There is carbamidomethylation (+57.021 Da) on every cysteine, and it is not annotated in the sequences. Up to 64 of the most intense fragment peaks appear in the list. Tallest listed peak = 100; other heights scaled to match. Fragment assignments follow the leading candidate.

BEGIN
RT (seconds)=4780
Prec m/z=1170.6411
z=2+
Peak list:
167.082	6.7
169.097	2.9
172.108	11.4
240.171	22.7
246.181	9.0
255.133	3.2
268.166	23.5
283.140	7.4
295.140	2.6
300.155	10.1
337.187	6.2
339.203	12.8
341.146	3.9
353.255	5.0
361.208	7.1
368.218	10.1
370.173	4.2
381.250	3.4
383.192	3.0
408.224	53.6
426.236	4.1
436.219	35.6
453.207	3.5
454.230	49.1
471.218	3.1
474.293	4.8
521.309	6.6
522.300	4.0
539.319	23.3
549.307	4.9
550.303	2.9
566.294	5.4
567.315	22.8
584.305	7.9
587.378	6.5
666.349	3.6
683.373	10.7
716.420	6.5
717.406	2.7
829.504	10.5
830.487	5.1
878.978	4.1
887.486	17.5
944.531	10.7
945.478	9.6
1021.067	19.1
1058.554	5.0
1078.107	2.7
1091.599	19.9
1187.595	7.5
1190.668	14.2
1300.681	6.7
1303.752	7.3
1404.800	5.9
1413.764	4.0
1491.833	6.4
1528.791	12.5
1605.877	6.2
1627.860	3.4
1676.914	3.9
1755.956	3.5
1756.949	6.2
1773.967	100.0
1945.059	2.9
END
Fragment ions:
- 169.097: int(PA)
- 246.181: y2
- 268.166: int(LPG)
- 283.140: int(PAN)
- 300.155: b3
- 339.203: int(GIPA)
- 361.208: y3
- 370.173: int(PANS)
- 381.250: int(LPGI)
- 383.192: int(DLPG)
- 426.236: a5
- 436.219: b5-18
- 454.230: b5
- 471.218: int(PANST)
- 474.293: y4
- 539.319: a6
- 549.307: b6-18
- 550.303: int(PGIPAN)
- 567.315: b6
- 584.305: int(PANSTL)
- 587.378: y5
- 716.420: y6
- 829.504: y7
- 878.978: y16-17^2+
- 887.486: y16^2+
- 944.531: y8
- 1021.067: y19^2+
- 1091.599: y9
- 1190.668: y10
- 1303.752: y11
- 1404.800: y12
- 1491.833: y13
- 1605.877: y14
- 1676.914: y15
- 1755.956: y16-18
- 1756.949: y16-17
- 1773.967: y16
Proposed peptide: ADLPGIPANSTLVFDIELLDVK
Reliability: 0.99
Also possible: none close
Mods: none
Chemical formula: C107H174N24O34
Monoisotopic mass: 2339.2624 Da
Error: +2.2 ppm
Matched intensity: 69%
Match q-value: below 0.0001
Neutral mass: 2339.268 Da
Residues whose order the peaks leave open: A1-L3, P4-G5, V21-K22

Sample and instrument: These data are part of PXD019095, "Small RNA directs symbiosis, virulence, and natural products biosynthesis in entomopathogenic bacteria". The specimen is from Photorhabdus laumondii. Protein digestion was performed with trypsin. The mass spectrometer was Q Exactive.